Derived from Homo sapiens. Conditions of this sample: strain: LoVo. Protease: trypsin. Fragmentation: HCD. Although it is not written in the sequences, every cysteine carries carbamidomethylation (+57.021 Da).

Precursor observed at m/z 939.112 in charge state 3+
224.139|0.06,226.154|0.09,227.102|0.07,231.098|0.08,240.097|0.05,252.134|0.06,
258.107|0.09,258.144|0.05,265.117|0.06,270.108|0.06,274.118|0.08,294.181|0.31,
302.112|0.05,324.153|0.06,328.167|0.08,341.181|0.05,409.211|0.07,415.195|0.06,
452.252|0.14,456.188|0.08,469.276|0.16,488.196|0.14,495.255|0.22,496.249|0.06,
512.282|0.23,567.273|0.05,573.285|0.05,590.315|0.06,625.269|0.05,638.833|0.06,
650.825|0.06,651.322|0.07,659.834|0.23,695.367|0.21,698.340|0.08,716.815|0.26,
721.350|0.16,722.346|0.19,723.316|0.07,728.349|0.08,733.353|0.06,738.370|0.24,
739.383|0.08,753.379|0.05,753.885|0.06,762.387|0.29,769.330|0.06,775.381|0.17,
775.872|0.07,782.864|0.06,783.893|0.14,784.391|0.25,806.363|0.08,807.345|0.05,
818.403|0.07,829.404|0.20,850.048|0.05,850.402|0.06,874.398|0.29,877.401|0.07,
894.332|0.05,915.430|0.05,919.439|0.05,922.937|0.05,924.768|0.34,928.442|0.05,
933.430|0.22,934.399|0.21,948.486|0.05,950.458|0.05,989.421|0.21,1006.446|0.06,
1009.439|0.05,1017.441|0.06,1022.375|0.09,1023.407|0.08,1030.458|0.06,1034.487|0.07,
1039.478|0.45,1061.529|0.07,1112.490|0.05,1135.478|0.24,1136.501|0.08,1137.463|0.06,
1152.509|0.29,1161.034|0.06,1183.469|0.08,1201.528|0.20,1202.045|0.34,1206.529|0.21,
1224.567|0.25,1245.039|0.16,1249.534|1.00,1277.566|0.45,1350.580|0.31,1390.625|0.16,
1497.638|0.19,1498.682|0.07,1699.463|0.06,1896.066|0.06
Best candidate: [+43.0058]-KPKDPEPPEKEFTPYDYSQSDFK
Conf.: 99%
Close rivals: none found
PTMs: carbamylation on the N-terminus
Chemical formula: C128H183N29O43
Monoisotopic mass: 2814.3025 Da
Matched intensity: 49%
Cleavages seen: 11 of 22
Source protein: Exosome complex component 10 (EXOSC10, Q01780)
Position in protein: 804-826
Species: Homo sapiens
Measured neutral mass: 2814.314 Da
Residues whose order the peaks leave open: K1-D4, P5-E6, P7-E9, K10-E11, P14-Y15, Y17-Q19, F22-K23
Labelled peaks:
1249.534 y10
1039.478 y17++
294.181 y2
1350.580 y11
1152.509 y19++
874.398 y7
784.391 b13++ isotope
1135.478 y9-NH3
738.370 b6
512.282 b4
659.834 b11++
933.430 prec-NH3+++
495.255 b4-NH3
989.421 y8
1201.528 y20-NH3++
1497.638 y12
775.381 b13-NH3++
721.350 b6-NH3
783.893 b13++
452.252 PPEK internal
226.154 PK internal
227.102 PE internal
651.322 b11-NH3++
409.211 y3
818.403 b7-NH3
1061.529 b9
252.134 b2-NH3
496.249 y4
1030.458 y17-H2O++
650.825 b11-H2O++
324.153 PEP internal
341.181 PKD internal
625.269 y10++
567.273 PKDPE internal
258.144 EK internal
Looks chimeric with: TEEQIAAEEAWNETEK/2 at m/z 939.42, with b2 231.098, b4 488.196, y6 806.363, y7 877.401, y8 1006.446, y10 1206.529, y11 1277.566